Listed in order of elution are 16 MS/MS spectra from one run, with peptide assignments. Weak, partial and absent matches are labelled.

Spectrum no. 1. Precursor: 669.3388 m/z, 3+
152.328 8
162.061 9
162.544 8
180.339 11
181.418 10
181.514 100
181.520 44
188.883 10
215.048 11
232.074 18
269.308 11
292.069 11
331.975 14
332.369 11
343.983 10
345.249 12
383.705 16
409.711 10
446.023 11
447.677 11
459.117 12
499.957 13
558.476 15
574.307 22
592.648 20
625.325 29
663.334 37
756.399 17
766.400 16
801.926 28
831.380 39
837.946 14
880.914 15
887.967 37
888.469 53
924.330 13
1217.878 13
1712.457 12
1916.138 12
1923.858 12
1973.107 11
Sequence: AC(+57.02)TATKPEERPAFSDVVK
How sure: 0.90
Precursor neutral mass: 2004.995 Da
Marked peaks: {"y3": 345.249, "y10^2+": 574.307, "y14^2+": 801.926, "y16^2+": 887.967, "b2": 232.074, "b15^2+": 831.380, "b16^2+": 880.914, "parent-H2O^3+": 663.334, "y16^2+ isotope": 888.469}

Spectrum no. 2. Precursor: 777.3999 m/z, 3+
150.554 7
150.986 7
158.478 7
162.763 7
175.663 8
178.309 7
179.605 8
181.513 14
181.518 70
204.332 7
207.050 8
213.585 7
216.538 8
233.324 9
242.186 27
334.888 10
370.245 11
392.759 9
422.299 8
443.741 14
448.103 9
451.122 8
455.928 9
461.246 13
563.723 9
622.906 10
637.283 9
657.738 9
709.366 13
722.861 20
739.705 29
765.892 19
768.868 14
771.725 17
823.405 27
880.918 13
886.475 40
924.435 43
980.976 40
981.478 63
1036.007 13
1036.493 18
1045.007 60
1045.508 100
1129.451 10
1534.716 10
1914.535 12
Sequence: LKQLSDDRSSQWPNTLSAQR
How sure: 0.90
Precursor neutral mass: 2329.178 Da
Marked peaks: {"y4": 461.246, "y8": 886.475, "y8^2+": 443.741, "y13^2+": 765.892, "y14^2+": 823.405, "y15^2+": 880.918, "y16^2+": 924.435, "y17^2+": 980.976, "y18^2+": 1045.007, "y19^3+": 739.705, "b2": 242.186, "b3": 370.245, "b12^2+": 722.861, "y18-H2O^2+": 1036.007, "y18-NH3^2+": 1036.493, "parent-NH3^3+": 771.725, "y17^2+ isotope": 981.478, "y18^2+ isotope": 1045.508}

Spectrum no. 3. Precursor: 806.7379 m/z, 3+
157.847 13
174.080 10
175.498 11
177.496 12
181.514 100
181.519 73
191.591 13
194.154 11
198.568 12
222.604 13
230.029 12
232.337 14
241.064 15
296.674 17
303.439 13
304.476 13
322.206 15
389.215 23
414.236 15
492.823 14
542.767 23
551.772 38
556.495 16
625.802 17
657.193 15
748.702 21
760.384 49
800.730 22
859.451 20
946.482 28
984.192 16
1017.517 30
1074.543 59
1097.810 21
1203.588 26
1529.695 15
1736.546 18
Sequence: ESKKDAVATGDIEGASVEELNQK
How sure: 0.90
Precursor neutral mass: 2417.192 Da
Marked peaks: {"y3": 389.215, "y6": 760.384, "y7": 859.451, "y8": 946.482, "y9": 1017.517, "y10": 1074.543, "y11": 1203.588, "b11^2+": 551.772, "b11-H2O^2+": 542.767, "parent-H2O^3+": 800.730, "internal KDAV": 414.236}

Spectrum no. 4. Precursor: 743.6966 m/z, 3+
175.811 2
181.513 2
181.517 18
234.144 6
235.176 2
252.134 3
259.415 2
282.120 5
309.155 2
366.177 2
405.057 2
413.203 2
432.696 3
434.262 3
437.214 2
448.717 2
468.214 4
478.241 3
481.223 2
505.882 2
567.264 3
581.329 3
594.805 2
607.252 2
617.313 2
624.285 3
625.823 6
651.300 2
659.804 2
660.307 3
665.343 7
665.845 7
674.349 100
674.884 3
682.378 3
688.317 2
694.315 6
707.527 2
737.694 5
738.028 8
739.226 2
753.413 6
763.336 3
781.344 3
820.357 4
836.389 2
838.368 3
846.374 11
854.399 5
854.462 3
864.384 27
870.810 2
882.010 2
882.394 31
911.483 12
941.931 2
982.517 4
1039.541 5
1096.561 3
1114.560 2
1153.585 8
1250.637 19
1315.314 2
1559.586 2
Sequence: SGHPVTDSTPPGGGAGTATFSISK
How sure: 0.99
Precursor neutral mass: 2228.068 Da
Marked peaks: {"y2": 234.144, "y4": 434.262, "y5": 581.329, "y6": 682.378, "y7": 753.413, "y8": 854.462, "y9": 911.483, "y10": 982.517, "y11": 1039.541, "y12": 1096.561, "y13": 1153.585, "y14": 1250.637, "y14^2+": 625.823, "y15^2+": 674.349, "b3": 282.120, "b5": 478.241, "b7": 694.315, "b8": 781.344, "b9": 882.394, "b12^2+": 567.264, "b14^2+": 624.285, "b15^2+": 659.804, "b16^2+": 688.317, "b21^2+": 941.931, "y14-NH3^2+": 617.313, "b8-H2O": 763.336, "b9-H2O": 864.384, "b9-H2O^2+": 432.696, "b10-H2O^2+": 481.223, "a9": 854.399, "parent-H2O^3+": 737.694, "parent-NH3^3+": 738.028, "internal PPG": 252.134, "internal PPGG": 309.155, "internal PPGGG": 366.177, "internal PVTD": 413.203, "internal PPGGGA": 437.214, "b15^2+ isotope": 660.307}

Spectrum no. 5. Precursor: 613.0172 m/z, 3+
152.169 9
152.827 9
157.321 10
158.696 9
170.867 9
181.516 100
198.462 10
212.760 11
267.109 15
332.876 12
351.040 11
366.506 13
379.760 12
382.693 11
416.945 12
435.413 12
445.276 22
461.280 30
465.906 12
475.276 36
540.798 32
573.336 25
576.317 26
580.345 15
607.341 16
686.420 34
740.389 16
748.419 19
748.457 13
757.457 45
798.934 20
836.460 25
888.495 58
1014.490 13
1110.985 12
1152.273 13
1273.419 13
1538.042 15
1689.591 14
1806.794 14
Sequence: IKVQHETIMALQAQVK
How sure: 0.90
Precursor neutral mass: 1836.030 Da
Marked peaks: {"y4": 445.276, "y5": 573.336, "y6": 686.420, "y7": 757.457, "y8": 888.495, "b7": 836.460, "b8^2+": 475.276, "b9^2+": 540.798, "b10^2+": 576.317, "y13-NH3^2+": 740.389, "parent-NH3^3+": 607.341, "internal HE": 267.109}

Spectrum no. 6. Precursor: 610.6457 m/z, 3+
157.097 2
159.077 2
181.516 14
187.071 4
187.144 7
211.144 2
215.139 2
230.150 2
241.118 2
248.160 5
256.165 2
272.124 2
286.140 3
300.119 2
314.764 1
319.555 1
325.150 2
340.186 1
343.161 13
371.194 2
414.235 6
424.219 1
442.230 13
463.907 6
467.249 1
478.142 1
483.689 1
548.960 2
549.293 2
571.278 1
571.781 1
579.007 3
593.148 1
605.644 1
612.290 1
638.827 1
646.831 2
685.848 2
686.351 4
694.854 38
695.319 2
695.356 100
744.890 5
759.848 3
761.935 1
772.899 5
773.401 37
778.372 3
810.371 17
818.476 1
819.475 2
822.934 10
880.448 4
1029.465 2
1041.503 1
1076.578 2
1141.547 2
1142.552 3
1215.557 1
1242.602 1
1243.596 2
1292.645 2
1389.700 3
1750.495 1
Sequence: ADVGVPSEAADRATELTK
How sure: 0.90
Precursor neutral mass: 1828.915 Da
Marked peaks: {"y2": 248.160, "y7": 818.476, "y8^2+": 467.249, "y13^2+": 694.854, "y15^2+": 772.899, "b2": 187.071, "b3": 286.140, "b4": 343.161, "b5": 442.230, "y2-H2O": 230.150, "y13-H2O^2+": 685.848, "b4-H2O": 325.150, "b5-H2O": 424.219, "a2": 159.077, "a5": 414.235, "internal VGV": 256.165, "internal DVG": 272.124, "internal DVGV": 371.194, "y7 isotope": 819.475}

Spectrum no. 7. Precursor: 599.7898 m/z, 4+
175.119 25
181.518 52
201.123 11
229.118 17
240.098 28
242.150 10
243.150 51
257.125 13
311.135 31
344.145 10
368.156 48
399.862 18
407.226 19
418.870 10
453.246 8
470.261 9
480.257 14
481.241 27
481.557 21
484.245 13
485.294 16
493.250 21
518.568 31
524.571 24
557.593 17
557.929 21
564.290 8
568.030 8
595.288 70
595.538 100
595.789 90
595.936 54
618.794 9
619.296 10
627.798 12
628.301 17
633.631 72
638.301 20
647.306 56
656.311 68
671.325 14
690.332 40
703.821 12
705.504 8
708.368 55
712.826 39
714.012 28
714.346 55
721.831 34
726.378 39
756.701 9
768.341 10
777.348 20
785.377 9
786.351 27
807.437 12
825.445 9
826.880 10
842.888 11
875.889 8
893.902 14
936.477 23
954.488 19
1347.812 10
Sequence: QQAGLLDVEMGGPDGDGRDGPRR
How sure: 0.99
Precursor neutral mass: 2395.130 Da
Marked peaks: {"y1": 175.119, "y4": 485.294, "y4^2+": 243.150, "y7^2+": 407.226, "y9^2+": 493.250, "y11^3+": 399.862, "y12^2+": 627.798, "y12^3+": 418.870, "y13^2+": 656.311, "y14^2+": 721.831, "y14^3+": 481.557, "y15^2+": 786.351, "y15^3+": 524.571, "y16^3+": 557.593, "y17^3+": 595.936, "y18^3+": 633.631, "y19^3+": 671.325, "y20^3+": 690.332, "y21^3+": 714.012, "y22^3+": 756.701, "b2": 257.125, "b7": 726.378, "b8": 825.445, "b9": 954.488, "y9-H2O^2+": 484.245, "y12-H2O^2+": 618.794, "y13-H2O^2+": 647.306, "y14-H2O^2+": 712.826, "y15-H2O^2+": 777.348, "y16-H2O^2+": 826.880, "b2-NH3": 240.098, "b3-NH3": 311.135, "b4-NH3": 368.156, "b5-H2O": 480.257, "b5-NH3": 481.241, "b7-H2O": 708.368, "b8-H2O": 807.437, "b9-H2O": 936.477, "parent-H2O^4+": 595.288, "parent-NH3^4+": 595.538, "internal LD-CO": 201.123, "internal LD": 229.118, "internal AGL": 242.150, "internal DVE": 344.145, "y16^3+ isotope": 557.929, "parent-NH3^4+ isotope": 595.789, "y12-H2O^2+ isotope": 619.296, "y12^2+ isotope": 628.301, "y21^3+ isotope": 714.346}

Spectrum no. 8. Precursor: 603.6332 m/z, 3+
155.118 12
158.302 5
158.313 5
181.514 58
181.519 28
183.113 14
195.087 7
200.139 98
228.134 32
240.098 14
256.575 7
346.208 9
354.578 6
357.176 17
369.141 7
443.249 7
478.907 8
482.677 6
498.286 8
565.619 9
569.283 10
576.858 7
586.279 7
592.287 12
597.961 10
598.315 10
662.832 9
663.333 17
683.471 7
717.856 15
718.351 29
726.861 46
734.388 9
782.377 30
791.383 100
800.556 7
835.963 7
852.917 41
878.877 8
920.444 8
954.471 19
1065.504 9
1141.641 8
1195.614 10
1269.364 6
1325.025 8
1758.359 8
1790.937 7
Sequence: NLEQEIQGYKMEAQK
How sure: 0.99
Precursor neutral mass: 1807.878 Da
Marked peaks: {"y3": 346.208, "y6": 734.388, "y8": 954.471, "y10": 1195.614, "y10^2+": 598.315, "y11^2+": 662.832, "y12^2+": 726.861, "y13^2+": 791.383, "y14^3+": 565.619, "b2": 228.134, "b3": 357.176, "y9-NH3": 1065.504, "y12-H2O^2+": 717.856, "y12-NH3^2+": 718.351, "y13-H2O^2+": 782.377, "a2": 200.139, "parent-NH3^3+": 597.961}

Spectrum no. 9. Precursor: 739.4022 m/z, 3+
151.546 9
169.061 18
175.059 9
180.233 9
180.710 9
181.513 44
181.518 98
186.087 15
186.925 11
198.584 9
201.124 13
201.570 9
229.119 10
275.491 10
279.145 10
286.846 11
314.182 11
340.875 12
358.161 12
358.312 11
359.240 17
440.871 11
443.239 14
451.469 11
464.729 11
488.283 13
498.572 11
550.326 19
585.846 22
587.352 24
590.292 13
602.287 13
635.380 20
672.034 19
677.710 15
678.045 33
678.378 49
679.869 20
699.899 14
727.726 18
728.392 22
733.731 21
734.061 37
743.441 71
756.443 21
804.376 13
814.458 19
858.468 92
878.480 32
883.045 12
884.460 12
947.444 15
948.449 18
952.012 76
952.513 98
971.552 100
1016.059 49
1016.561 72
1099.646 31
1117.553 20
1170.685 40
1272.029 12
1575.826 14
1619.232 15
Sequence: GQKFEDLEVAKLDGVVEIAR
How sure: 0.99
Precursor neutral mass: 2215.185 Da
Marked peaks: {"y3": 359.240, "y4": 488.283, "y5": 587.352, "y7": 743.441, "y8": 858.468, "y9": 971.552, "y10": 1099.646, "y10^2+": 550.326, "y11": 1170.685, "y11^2+": 585.846, "y12^2+": 635.380, "y13^2+": 699.899, "y14^2+": 756.443, "y16^2+": 878.480, "y17^2+": 952.012, "y18^2+": 1016.059, "y18^3+": 677.710, "b2": 186.087, "b3": 314.182, "b5": 590.292, "b8": 947.444, "b10": 1117.553, "b12^2+": 679.869, "b2-NH3": 169.061, "b4-H2O": 443.239, "parent-NH3^3+": 733.731, "internal DL-CO": 201.124, "internal DL": 229.119, "internal EDL": 358.161, "y18^3+ isotope": 678.045, "y18^3+ 2nd isotope": 678.378, "parent-NH3^3+ isotope": 734.061, "b8 isotope": 948.449, "y17^2+ isotope": 952.513, "y18^2+ isotope": 1016.561}

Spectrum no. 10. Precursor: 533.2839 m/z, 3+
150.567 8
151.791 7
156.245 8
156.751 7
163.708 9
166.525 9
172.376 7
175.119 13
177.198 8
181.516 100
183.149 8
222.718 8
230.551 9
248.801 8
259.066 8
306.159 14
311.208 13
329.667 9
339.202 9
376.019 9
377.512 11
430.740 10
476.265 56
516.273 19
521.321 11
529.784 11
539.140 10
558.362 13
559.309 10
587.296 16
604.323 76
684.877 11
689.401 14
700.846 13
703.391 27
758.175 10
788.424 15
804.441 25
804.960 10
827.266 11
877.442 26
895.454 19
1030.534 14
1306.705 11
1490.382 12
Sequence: AAAGPISPETVQGLMR
How sure: 0.90
Precursor neutral mass: 1596.830 Da
Marked peaks: {"y1": 175.119, "y2": 306.159, "y4": 476.265, "y5": 604.323, "y6": 703.391, "y7": 804.441, "y9": 1030.534, "b10": 895.454, "y5-NH3": 587.296, "b10-H2O": 877.442, "internal AGPI": 339.202}

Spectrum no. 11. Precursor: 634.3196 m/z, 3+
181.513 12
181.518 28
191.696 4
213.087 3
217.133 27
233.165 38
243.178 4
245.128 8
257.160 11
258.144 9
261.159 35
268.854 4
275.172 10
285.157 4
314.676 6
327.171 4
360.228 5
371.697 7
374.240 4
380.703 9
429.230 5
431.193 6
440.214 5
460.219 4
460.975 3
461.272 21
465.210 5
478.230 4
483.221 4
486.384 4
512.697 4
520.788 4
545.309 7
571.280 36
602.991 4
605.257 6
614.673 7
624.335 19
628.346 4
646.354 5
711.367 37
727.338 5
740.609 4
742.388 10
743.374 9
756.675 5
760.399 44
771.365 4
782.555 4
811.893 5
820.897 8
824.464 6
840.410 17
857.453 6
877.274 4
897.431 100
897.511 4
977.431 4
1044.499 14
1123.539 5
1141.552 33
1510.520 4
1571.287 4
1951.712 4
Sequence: LFVGQTNPFGESYSVQK
How sure: 0.99
Precursor neutral mass: 1899.937 Da
Marked peaks: {"y2": 275.172, "y3": 374.240, "y4": 461.272, "y5": 624.335, "y6": 711.367, "y7": 840.410, "y8": 897.431, "y9": 1044.499, "y10": 1141.552, "y10^2+": 571.280, "y14^2+": 771.365, "y15^2+": 820.897, "b2": 261.159, "b3": 360.228, "b5": 545.309, "b6": 646.354, "b7": 760.399, "b8": 857.453, "y2-H2O": 257.160, "y2-NH3": 258.144, "y8-H2O^2+": 440.214, "y10-H2O": 1123.539, "y15-H2O^2+": 811.893, "b6-H2O": 628.346, "b7-H2O": 742.388, "b7-NH3": 743.374, "a2": 233.165, "internal PF-CO": 217.133, "internal PF": 245.128, "internal VGQ": 285.157, "internal PFGE": 431.193, "internal TNPF": 460.219, "internal YSVQ": 478.230}

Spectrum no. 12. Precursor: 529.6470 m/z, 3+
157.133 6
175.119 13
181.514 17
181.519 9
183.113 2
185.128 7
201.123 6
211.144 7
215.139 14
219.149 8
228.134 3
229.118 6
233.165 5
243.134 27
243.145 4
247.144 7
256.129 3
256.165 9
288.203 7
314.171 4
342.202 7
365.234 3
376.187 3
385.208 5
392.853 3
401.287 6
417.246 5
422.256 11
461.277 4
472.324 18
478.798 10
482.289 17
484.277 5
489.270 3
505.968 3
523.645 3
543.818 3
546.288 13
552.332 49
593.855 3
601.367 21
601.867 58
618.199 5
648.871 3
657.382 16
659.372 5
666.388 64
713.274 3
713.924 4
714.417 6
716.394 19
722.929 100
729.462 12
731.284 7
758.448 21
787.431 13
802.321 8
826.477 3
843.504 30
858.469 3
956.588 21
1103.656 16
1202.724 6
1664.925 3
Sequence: AALEVFLNKEALIR
How sure: 0.99
Precursor neutral mass: 1585.919 Da
Marked peaks: {"y1": 175.119, "y2": 288.203, "y3": 401.287, "y4": 472.324, "y5": 601.367, "y6": 729.462, "y6^2+": 365.234, "y7": 843.504, "y7^2+": 422.256, "y8": 956.588, "y8^2+": 478.798, "y9": 1103.656, "y9^2+": 552.332, "y10": 1202.724, "y10^2+": 601.867, "y11^2+": 666.388, "y12^2+": 722.929, "y12^3+": 482.289, "y13^2+": 758.448, "y13^3+": 505.968, "b3": 256.165, "b4": 385.208, "b5": 484.277, "b8": 858.469, "y7-NH3": 826.477, "y9-NH3^2+": 543.818, "y11-H2O^2+": 657.382, "y12-H2O^2+": 713.924, "y12-NH3^2+": 714.417, "parent-H2O^3+": 523.645, "internal AL-CO": 157.133, "internal AL": 185.128, "internal EV-CO": 201.123, "internal LE-CO": 215.139, "internal VF-CO": 219.149, "internal LN": 228.134, "internal EV": 229.118, "internal LE": 243.134, "internal NK": 243.145, "internal VF": 247.144, "internal ALE": 314.171, "internal LEV": 342.202, "internal EVF": 376.187, "internal LEVF": 489.270}
Another precursor seems to contribute: AGDGDSDLAAGLEELR [z=3] - y3 417.246, y4 546.288, b7 618.199, y5 659.372, y6 716.394, b8 731.284, y7 787.431, b9 802.321

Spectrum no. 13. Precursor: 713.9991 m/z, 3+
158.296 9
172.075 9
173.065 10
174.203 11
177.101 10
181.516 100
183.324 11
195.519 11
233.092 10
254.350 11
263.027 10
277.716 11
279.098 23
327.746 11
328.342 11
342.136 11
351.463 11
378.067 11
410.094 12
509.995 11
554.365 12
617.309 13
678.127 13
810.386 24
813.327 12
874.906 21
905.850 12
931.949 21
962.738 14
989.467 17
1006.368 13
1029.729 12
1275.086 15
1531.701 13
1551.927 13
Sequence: YDLEDWKGGPAQVDM(+15.99)LMR
How sure: 0.35
Competing matches: YDLEDWKGGPAQVDMLM(+15.99)R [0.25]
The site of the modification is ambiguous.
Precursor neutral mass: 2138.975 Da
Marked peaks, taking the likeliest candidate: {"y14^2+": 810.386, "y15^2+": 874.906, "b2": 279.098, "y5-CH4SO": 617.309}

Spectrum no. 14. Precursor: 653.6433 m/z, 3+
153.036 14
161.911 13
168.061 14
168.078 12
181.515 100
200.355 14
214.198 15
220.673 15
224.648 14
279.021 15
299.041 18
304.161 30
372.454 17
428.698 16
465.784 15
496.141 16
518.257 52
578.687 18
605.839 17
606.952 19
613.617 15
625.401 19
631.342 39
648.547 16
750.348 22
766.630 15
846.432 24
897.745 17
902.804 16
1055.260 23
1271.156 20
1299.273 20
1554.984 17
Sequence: GEGVM(+15.99)FLFTDSQIVDER
How sure: 0.90
Precursor neutral mass: 1957.908 Da
Marked peaks: {"y2": 304.161, "y4": 518.257, "y5": 631.342, "y7": 846.432, "b7": 750.348}

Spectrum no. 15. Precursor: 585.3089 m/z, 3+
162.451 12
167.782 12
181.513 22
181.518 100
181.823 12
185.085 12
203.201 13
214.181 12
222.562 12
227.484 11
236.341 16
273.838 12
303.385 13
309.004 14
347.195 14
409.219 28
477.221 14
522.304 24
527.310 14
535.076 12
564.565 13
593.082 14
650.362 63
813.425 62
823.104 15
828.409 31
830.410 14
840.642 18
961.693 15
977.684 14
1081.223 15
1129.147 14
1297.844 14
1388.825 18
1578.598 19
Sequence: ATVEELNALYQIFSR
How sure: 0.90
Precursor neutral mass: 1752.905 Da
Marked peaks: {"y3": 409.219, "y4": 522.304, "y5": 650.362, "y6": 813.425, "b8": 828.409}

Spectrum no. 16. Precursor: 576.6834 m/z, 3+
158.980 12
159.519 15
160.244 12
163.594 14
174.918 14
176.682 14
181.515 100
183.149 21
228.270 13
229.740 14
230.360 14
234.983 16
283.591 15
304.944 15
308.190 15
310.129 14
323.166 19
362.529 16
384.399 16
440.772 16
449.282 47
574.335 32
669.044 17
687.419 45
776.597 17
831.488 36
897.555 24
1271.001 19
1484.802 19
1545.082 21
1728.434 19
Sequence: IAWHPLLPLLAIGWK
How sure: 0.60
Precursor neutral mass: 1727.028 Da
Marked peaks: {"y5": 574.335, "y6": 687.419, "y8": 897.555, "y8^2+": 449.282, "b7": 831.488, "y8-NH3^2+": 440.772}

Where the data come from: Sample organism: Chlamydomonas reinhardtii. Sample details: strain: CC-4422 (dhc1b-3, mt+); genotype: dhc1b-3 temperature-sensitive dynein-2 heavy chain mutant; material: cilia; treatment: 34 °C for 10 hours, in situ DSSO cross-linking; medium: Tris-acetate-phosphate (TAP); extract: DSSO cross-linked peptides, size exclusion chromatography fraction; fraction: SEC C4. The digest was prepared with trypsin. Measurements were performed with Orbitrap Eclipse as the instrument.